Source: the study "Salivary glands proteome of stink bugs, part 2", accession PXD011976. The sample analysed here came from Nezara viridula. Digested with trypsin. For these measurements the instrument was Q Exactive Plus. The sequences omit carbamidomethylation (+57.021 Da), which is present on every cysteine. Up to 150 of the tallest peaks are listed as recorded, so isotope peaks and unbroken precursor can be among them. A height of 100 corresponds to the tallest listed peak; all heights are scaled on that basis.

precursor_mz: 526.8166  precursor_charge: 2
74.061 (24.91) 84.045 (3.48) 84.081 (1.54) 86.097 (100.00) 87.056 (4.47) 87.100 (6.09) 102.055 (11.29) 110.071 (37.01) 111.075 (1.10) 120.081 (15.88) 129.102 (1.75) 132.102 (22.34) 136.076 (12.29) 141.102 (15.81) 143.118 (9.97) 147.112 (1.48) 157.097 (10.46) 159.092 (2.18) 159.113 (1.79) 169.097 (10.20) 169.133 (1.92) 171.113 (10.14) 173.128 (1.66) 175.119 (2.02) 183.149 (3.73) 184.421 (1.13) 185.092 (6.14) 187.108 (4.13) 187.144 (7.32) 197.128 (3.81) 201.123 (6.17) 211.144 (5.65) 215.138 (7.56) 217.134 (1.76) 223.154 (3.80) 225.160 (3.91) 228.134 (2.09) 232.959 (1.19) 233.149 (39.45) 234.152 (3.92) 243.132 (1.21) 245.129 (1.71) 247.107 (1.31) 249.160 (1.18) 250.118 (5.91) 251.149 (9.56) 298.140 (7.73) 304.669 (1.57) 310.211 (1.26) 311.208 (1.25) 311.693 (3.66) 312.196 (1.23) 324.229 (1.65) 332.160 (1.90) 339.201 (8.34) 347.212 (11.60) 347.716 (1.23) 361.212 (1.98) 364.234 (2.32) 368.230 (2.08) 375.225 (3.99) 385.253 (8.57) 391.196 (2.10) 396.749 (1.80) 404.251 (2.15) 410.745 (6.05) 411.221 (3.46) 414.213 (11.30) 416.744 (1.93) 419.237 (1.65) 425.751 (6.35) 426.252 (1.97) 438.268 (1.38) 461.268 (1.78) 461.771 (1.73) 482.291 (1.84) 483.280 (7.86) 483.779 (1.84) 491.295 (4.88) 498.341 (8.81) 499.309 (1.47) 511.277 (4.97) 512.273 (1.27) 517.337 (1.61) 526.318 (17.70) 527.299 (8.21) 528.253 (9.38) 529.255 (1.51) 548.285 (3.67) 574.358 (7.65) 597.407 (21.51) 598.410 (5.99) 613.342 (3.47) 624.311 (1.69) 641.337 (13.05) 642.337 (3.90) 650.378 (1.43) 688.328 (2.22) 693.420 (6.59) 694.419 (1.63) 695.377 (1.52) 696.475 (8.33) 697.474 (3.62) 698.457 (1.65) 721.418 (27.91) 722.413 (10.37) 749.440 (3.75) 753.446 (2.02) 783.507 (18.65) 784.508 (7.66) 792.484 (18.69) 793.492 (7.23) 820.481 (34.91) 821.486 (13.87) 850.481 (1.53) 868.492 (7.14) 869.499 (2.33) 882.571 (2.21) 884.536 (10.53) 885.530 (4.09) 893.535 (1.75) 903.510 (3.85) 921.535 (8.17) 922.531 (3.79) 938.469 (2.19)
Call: APWRPIVTL
ID confidence: 0.99
Alternative assignments: none found
Precursor mass error: +0.8 ppm | Order not shown by the fragments: none
Matched peaks:
mz,ion
74.061,imm. T
86.097,imm. L/I
87.100,imm. L/I iso1
132.102,y1
141.102,a2
159.092,imm. W
169.097,b2
173.128,internal-VT-CO
183.149,internal-PI-CO
201.123,internal-VT
211.144,internal-PI
215.138,y2-H2O
233.149,y2
234.152,y2 iso1
304.669,b5^2
310.211,internal-PIV
361.212,b6^2
410.745,b7^2
461.268,b8^2
461.771,b8^2 iso1
482.291,y8-H2O^2
483.280,a4
491.295,y8^2
511.277,b4
650.378,internal-PWRPI
693.420,a6
694.419,a6 iso1
698.457,y6
721.418,b6
792.484,a7
793.492,a7 iso1
820.481,b7
821.486,b7 iso1
884.536,y7
893.535,a8
903.510,b8-H2O
921.535,b8
922.531,b8 iso1